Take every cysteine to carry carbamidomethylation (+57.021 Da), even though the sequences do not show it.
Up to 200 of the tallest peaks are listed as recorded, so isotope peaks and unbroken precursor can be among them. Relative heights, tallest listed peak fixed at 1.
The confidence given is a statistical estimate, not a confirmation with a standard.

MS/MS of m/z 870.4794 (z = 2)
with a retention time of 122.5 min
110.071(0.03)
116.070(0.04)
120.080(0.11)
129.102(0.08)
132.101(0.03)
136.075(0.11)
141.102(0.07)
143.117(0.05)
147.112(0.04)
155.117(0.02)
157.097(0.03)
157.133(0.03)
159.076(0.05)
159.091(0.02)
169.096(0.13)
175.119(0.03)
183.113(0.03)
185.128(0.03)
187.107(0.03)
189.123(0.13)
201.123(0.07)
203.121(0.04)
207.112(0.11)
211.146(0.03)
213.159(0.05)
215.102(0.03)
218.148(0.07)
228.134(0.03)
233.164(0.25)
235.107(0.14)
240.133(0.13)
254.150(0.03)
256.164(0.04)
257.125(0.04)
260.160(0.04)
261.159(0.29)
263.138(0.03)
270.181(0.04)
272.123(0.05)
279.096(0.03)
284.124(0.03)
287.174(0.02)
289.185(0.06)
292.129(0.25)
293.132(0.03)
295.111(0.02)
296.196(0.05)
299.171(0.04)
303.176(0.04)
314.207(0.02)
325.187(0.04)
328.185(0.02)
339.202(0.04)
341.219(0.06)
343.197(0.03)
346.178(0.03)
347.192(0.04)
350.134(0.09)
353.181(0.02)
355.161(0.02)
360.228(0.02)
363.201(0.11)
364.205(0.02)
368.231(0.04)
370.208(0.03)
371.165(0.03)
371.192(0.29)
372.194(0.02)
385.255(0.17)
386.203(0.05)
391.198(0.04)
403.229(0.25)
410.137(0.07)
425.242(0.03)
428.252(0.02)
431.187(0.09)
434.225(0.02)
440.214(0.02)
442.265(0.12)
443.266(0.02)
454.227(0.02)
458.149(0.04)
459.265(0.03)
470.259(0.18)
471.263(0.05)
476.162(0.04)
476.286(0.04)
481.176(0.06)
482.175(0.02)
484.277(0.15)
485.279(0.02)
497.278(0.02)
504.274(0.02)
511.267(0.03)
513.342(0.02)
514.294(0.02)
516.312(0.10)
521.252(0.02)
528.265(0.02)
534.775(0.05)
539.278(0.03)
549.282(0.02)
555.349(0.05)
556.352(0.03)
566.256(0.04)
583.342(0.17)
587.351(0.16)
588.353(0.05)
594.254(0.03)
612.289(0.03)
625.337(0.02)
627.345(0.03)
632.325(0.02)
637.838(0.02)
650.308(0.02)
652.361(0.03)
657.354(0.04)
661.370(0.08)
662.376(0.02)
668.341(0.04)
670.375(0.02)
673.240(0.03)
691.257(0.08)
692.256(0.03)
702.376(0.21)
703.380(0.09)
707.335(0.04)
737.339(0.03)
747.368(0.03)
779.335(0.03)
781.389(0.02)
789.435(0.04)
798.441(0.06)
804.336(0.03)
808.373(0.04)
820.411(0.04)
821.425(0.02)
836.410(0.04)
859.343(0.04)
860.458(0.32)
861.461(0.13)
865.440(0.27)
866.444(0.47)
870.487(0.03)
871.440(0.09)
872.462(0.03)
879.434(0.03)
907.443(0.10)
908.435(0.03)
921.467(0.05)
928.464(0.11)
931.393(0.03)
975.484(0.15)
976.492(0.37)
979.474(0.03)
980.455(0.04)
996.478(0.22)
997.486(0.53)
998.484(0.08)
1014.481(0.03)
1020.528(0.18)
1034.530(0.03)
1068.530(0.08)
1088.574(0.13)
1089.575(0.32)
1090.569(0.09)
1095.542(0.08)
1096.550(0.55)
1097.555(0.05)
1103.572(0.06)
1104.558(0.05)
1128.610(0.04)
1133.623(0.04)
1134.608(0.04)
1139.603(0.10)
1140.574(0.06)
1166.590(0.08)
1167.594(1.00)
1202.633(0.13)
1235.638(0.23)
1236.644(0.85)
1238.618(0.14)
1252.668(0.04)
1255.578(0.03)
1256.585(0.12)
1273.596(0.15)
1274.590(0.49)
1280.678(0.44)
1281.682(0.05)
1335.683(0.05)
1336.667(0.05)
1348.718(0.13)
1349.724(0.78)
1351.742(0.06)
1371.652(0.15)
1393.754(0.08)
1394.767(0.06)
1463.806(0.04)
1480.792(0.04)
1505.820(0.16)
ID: FIVTLCHGPAALLSAGL [secure]
Formula: C80H130N20O21S
Precursor mass error: +0.1 ppm
Cleavages seen: 11 of 16
Protein: Protein/nucleic acid deglycase HchA (hchA, P64312)
Location: 185-201
Protein's organism: Staphylococcus aureus
Termini: one end was not made by the enzyme
Stretches of unproven order: F1-I2, T4-L5, C6-G8, P9-A10
What each peak is: 110.071 Imm-H; 120.080 Imm-F; 132.101 y_1; 189.123 y_2; 233.164 a_2; 240.133 PAA internal; 256.164 AAL internal; 260.160 y_3; 261.159 b_2; 296.196 IVT-H2O internal; 314.207 IVT internal; 347.192 y_4; 360.228 b_3; 442.265 y_5-H2O; 443.266 y_5-H2O 13C; 555.349 y_6-H2O; 556.352 y_6-H2O 13C; 928.464 b_8; 1096.550 b_10; 1097.555 b_10 13C; 1139.603 a_11; 1166.590 y_12; 1167.594 b_11; 1280.678 b_12; 1281.682 b_12 13C; 1393.754 b_13; 1394.767 b_13 13C; 1480.792 b_14

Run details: Species sampled: Staphylococcus aureus. 100 µg protein reduced (DTT), alkylated (iodoacetamide), trypsin digested, C18 cleaned; 500 ng on 50 cm PepMap C18 nanoLC, 155 min gradient; Orbitrap Fusion Lumos DDA, HCD, MS1 120k, MS2 30k. Enzymatic digestion was performed using trypsin. Run on Orbitrap Fusion Lumos.